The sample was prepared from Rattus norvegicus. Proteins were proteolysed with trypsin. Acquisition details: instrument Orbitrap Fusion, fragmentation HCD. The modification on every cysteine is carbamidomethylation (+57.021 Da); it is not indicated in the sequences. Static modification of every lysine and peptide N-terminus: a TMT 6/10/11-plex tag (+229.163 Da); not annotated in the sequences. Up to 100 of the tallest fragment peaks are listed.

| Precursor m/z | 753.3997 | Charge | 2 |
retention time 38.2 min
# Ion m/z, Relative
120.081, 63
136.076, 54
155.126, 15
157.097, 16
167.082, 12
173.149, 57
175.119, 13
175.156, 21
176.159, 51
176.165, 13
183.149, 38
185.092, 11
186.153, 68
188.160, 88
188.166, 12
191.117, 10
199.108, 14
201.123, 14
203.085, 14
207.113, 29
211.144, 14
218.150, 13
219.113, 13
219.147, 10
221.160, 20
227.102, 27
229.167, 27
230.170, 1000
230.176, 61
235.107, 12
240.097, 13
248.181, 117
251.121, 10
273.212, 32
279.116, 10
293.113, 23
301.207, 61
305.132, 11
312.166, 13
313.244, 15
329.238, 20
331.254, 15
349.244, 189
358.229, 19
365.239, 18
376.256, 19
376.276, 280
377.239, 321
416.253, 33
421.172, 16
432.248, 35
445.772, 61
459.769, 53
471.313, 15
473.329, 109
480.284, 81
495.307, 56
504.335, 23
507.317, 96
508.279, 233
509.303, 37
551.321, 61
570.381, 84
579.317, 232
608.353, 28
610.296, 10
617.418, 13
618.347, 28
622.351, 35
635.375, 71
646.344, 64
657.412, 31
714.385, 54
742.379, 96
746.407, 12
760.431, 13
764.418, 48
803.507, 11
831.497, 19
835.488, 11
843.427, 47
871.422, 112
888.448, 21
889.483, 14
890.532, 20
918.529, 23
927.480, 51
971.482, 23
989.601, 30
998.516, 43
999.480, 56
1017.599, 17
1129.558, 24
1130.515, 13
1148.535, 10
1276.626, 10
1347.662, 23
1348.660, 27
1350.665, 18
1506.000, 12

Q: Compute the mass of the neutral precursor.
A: Evaluating 2 × (m/z − 1.00728) gives 1504.785 Da.

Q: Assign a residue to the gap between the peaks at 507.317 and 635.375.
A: Measured gap 128.058 versus residue mass 128.059: a match to glutamine (Q).

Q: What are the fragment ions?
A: y1 at 376.276 | y2 at 507.317 | y3 at 635.375 | y4 at 764.418 | y5 at 927.480 | y6 at 998.516 | y7 at 1129.558 | b1 at 377.239 | b2 at 508.279 | b3 at 579.317 | b4 at 742.379 | b5 at 871.422 | b6 at 999.480 | b7 at 1130.515 | y3-NH3 at 618.347 | y4-H2O at 746.407 | a1 at 349.244 | a2 at 480.284 | a3 at 551.321 | a4 at 714.385 | a5 at 843.427 | a6 at 971.482 | int(MA) at 203.085 | int(AY-CO) at 207.113 | int(AY) at 235.107 | int(YE) at 293.113 | int(YEQ) at 421.172 | imm(F) at 120.081 | imm(Y) at 136.076 | tag ion at 230.170

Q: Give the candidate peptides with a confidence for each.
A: FMAYEQMK
Match confidence: firm

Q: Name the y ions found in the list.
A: y1, y2, y3, y4, y5, y6 and y7.